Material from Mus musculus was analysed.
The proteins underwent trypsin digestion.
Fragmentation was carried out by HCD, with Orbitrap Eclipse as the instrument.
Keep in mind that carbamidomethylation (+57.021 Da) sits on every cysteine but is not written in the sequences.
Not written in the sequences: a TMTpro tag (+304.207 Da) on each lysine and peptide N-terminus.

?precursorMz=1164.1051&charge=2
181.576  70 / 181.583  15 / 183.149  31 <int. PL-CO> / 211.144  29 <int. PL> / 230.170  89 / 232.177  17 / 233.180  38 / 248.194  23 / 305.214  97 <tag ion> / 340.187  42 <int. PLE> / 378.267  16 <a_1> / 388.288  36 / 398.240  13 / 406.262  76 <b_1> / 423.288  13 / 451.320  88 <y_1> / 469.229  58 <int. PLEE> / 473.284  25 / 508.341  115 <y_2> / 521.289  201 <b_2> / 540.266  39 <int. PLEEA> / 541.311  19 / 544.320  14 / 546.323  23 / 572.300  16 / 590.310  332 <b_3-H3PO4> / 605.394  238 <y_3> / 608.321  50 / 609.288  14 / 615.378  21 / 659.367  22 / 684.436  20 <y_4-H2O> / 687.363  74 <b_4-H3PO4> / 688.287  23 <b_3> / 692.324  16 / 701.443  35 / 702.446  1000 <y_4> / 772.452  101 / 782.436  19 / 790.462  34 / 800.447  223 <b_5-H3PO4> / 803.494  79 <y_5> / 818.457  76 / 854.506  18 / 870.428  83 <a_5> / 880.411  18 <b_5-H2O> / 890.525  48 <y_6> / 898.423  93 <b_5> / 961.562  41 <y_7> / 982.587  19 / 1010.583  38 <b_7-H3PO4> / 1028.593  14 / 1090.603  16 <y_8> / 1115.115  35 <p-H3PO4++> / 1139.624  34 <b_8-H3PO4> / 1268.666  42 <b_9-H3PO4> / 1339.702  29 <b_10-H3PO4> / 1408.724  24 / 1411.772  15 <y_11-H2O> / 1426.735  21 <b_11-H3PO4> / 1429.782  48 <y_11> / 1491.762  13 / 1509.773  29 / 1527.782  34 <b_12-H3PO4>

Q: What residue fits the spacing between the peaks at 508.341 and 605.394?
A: Gap 97.053: proline (P), residue mass 97.053.

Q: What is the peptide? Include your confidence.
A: TDS(ph)PLPLEEASTPPGK 99%

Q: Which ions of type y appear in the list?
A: y1, y2, y3, y4, y5, y6, y7, y8 and y11.

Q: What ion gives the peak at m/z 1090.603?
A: m/z 1090.603, ion y_8, the last 8 residues (EASTPPGK), charge 1+.